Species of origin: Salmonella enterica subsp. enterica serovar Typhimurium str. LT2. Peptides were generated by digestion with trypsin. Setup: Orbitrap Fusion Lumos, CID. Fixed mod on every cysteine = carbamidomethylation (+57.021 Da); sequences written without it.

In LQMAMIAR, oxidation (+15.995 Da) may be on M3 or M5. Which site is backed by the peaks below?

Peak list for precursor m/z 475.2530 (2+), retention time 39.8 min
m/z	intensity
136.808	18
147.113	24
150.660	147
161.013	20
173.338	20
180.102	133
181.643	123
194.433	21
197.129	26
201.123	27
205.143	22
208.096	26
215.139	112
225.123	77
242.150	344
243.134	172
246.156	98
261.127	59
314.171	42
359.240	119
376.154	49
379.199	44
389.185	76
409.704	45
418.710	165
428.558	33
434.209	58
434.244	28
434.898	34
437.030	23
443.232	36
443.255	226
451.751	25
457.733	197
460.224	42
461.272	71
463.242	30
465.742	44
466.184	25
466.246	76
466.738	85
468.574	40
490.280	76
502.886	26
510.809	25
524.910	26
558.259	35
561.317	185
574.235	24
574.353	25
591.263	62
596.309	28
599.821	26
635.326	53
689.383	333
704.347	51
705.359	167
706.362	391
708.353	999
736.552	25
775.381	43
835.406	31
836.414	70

With the modification at M3, the peptide reads LQM(+15.99)AMIAR. Evidence: b3 at 389.185, y4 at 490.280 and y5 at 561.317. Fits M3. Does not fit M5.

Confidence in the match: 0.99
Fragment ions:
225.123  b2-NH3
242.150  b2
246.156  y2
359.240  y3
389.185  b3
418.710  y7^2+
443.255  precursor-CH4SO^2+
460.224  b4
466.246  precursor-H2O^2+
466.738  precursor-NH3^2+
490.280  y4
561.317  y5
574.235  b5-NH3
591.263  b5
704.347  b6
708.353  y6
775.381  b7
836.414  y7